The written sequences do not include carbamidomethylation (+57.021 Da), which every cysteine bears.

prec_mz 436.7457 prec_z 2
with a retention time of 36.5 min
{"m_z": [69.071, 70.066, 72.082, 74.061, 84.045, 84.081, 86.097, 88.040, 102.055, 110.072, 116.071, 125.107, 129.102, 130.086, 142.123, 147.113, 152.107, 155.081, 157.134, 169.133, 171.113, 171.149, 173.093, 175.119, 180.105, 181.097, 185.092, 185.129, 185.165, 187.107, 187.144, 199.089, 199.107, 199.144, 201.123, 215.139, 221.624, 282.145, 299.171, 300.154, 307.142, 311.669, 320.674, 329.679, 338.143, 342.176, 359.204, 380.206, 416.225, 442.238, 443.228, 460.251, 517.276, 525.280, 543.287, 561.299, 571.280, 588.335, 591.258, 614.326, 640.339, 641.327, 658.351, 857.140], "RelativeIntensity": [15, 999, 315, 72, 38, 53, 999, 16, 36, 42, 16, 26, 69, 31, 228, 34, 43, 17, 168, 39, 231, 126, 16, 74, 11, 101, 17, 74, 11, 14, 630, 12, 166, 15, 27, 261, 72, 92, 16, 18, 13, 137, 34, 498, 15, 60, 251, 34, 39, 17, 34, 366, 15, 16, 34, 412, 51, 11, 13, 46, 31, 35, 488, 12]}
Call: ITPTTPSR [secure, 99%]
Molecular formula: C37H65N11O13
Theoretical neutral mass: 871.4763 Da
Share of listed intensity explained: 76%
Bond coverage: 6 of 7
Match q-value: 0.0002
Protein match: Fructose-bisphosphate aldolase (aldoaa, Q803Q7)
Species: Danio rerio
Fragment assignments: {"70.066": "imm(P)", "74.061": "imm(T)", "86.097": "imm(L/I)", "171.113": "TP-CO internal", "175.119": "y1", "181.097": "TP-H2O internal", "185.092": "PS internal", "187.144": "a2", "199.107": "TP internal", "215.139": "b2", "221.624": "y4-H2O^2", "282.145": "TPT-H2O internal", "300.154": "TPT internal", "320.674": "y6-H2O^2", "329.679": "y6^2", "342.176": "y3-NH3", "359.204": "y3", "380.206": "y7^2", "442.238": "y4-H2O", "443.228": "y4-NH3", "460.251": "y4", "543.287": "y5-H2O", "561.299": "y5", "640.339": "y6-H2O", "641.327": "y6-NH3", "658.351": "y6"}

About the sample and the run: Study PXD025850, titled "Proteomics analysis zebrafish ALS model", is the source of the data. Species: Danio rerio. Recorded for this sample: material: whole larvae; time: 6 days post fertilization. The enzyme used for digestion was trypsin. Acquisition was done on Q Exactive.